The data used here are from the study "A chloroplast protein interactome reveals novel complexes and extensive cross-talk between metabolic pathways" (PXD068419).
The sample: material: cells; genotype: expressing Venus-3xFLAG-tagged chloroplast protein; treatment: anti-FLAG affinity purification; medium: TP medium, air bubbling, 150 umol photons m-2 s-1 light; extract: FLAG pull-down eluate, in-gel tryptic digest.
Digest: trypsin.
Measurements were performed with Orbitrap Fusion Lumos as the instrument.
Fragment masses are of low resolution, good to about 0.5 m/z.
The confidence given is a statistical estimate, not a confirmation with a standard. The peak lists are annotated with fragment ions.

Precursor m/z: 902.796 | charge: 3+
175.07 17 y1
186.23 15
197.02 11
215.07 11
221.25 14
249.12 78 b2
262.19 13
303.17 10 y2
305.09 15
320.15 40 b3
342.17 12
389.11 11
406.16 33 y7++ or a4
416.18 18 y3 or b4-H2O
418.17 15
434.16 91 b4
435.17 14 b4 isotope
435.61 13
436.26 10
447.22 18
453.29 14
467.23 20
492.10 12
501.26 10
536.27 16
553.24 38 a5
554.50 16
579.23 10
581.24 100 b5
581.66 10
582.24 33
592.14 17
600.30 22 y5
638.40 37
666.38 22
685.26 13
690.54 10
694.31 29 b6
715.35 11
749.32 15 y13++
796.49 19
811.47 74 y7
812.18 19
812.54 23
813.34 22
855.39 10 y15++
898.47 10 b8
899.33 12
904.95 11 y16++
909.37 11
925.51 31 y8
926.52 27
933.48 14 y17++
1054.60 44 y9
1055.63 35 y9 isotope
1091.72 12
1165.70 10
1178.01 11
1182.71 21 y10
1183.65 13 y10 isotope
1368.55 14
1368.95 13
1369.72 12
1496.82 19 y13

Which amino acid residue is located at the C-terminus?
Arginine [R].

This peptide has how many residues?
24 residues.

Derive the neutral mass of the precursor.
With 1.00728 as the proton mass, (m/z − 1.00728) × 3 = 2705.366 Da.

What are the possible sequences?
1) (pyro)-QHANFLFGVNVENAKENPNALLQR, probability 99%

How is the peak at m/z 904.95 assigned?
m/z 904.95 is labelled y16++, which refers to the last 16 residues (VNVENAKENPNALLQR), charge 2+.

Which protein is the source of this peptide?
Small ribosomal subunit protein uS3c (rps3, Q08365), residues 521 to 544.

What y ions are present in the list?
y1, y2, y5, y7, y8, y9, y10, y13, y15, y16 and y17.

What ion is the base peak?
The ion observed at m/z 581.24 is b5. It represents the first 5 residues (QHANF), charge 1+.